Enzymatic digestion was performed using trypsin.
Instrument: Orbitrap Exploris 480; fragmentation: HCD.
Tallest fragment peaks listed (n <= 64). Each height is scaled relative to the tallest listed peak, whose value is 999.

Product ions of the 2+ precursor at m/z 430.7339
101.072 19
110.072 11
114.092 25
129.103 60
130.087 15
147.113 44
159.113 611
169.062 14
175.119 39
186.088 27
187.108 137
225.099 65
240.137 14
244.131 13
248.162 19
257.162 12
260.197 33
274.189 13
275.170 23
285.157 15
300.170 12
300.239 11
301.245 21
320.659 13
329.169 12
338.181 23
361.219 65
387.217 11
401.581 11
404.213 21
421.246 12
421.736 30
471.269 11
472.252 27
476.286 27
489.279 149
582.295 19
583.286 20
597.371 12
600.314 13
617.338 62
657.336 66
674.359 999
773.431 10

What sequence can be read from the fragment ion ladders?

With m/z 430.7339 and charge 2+, the precursor has a neutral mass of 859.453 Da.

y series, reading in from the C-terminus, initial value water plus a proton (19.018):
y1 175.119: +156.101 = R
y2 274.189: +99.070 = V
y3 361.219: +87.030 = S
y4 489.279: +128.060 = Q
y5 617.338: +128.059 = Q
y6 674.359: +57.021 = G
y7 773.431: +99.072 = V
Interval from the last y ion to the full peptide (MH+): 87.03 = S

b ladder (N-terminus first), start = proton (1.007):
b2 187.108: +186.101 = maybe S + V; order not shown
b3 244.131: +57.023 = G

SVGQQSVR is the matched peptide, and its calculated mass is 859.451 Da.

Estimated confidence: firm
Peaks accounted for: 674.359 y6; 159.113 a2; 489.279 y4; 187.108 b2; 657.336 y6-NH3; 361.219 y3; 617.338 y5; 175.119 y1; 186.088 int(GQ); 472.252 y4-NH3; 101.072 immonium Q; 285.157 int(VGQ); 274.189 y2; 244.131 b3; 600.314 y5-NH3; 300.170 y5-H2O^2; 257.162 y2-NH3; 329.169 y6-NH3^2; 387.217 y7^2; 471.269 y4-H2O; 773.431 y7